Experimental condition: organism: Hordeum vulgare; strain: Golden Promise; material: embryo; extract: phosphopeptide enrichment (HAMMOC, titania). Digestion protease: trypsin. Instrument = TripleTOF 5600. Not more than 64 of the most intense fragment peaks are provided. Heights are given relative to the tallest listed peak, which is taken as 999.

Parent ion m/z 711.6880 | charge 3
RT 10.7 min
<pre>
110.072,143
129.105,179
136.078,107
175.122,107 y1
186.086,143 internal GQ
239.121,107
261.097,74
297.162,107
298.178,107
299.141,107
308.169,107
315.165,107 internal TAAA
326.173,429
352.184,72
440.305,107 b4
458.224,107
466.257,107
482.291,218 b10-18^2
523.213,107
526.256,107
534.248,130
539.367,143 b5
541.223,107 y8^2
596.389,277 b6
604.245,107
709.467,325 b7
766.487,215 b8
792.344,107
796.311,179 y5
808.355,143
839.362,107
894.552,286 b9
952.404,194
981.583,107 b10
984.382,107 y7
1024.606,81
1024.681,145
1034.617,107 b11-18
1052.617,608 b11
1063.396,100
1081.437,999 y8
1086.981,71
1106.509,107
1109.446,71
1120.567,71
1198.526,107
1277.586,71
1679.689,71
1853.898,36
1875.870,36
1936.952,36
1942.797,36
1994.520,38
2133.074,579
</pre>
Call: RVALVGLGQSAPSTAAAC[+305.0682]R
Assignment confidence: leaning, 75%
Precursor neutral mass: 2132.042 Da